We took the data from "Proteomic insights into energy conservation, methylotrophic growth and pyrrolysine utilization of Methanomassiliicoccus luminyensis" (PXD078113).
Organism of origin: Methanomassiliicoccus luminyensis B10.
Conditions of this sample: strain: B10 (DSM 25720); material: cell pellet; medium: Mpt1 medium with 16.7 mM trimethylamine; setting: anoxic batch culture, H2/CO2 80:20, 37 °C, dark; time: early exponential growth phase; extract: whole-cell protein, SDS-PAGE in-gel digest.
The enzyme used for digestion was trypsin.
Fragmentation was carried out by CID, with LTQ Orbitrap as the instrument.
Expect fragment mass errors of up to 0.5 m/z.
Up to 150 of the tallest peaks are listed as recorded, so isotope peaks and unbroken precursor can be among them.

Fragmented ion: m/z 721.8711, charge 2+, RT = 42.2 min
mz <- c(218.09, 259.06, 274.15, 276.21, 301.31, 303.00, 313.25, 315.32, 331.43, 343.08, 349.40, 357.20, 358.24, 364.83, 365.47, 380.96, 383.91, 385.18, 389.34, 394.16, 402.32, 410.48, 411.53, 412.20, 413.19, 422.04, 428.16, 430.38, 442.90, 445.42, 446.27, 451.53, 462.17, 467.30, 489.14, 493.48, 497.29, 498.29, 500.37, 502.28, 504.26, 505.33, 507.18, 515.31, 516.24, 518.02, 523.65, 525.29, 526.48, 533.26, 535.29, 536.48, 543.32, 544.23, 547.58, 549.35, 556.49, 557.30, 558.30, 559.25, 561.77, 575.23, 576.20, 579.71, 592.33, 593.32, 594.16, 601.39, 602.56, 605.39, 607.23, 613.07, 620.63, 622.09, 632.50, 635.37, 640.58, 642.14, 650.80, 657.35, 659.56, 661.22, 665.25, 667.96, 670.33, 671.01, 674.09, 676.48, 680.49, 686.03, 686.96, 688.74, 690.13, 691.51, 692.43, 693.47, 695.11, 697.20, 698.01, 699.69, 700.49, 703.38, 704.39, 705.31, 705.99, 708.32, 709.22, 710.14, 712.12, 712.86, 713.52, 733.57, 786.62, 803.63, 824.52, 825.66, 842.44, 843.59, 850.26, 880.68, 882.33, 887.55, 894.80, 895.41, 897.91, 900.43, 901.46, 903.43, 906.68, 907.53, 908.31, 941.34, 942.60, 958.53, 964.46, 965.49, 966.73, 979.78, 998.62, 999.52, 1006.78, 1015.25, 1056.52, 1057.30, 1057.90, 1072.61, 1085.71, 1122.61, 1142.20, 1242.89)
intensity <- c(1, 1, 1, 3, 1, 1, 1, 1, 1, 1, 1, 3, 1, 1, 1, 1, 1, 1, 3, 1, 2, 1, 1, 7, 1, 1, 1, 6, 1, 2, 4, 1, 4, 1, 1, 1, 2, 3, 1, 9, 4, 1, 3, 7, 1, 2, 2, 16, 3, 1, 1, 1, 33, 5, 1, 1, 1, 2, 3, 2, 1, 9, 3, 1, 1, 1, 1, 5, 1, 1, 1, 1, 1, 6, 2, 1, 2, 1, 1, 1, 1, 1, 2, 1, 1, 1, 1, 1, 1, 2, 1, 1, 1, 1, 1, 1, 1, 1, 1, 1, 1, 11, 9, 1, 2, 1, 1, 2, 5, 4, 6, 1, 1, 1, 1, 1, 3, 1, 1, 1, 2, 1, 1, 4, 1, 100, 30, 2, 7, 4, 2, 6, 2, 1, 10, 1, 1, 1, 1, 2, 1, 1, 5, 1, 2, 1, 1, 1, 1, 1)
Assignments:
  502.28 y6
  601.39 y7 +V
  900.43 y10 +PAM
  1056.52 y12 +GV
  543.32 b6
  842.44 b9 +PAM
  941.34 b10 +V
  525.29 b6-H2O
  515.31 a6
  712.86 prec-H2O++
  526.48 b6-H2O isotope
  544.23 b6 isotope
  602.56 y7 isotope
  843.59 b9 isotope
  901.46 y10 isotope
Assignment: ISGEGVPAMVGSGPGK
Conf.: 99%
Calculated monoisotopic mass: 1441.7235 Da; Precursor error: +2.9 ppm; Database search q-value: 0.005; Protein match: McrD (methyl-coenzyme M reductase operon protein D) (mcrD, A0AAT8XUI9); Protein positions: 45-60; Cleavage: one end was not made by the enzyme; Order not fixed by the main ion series: I1-E4, G5-V6, P7-M9, G11-K16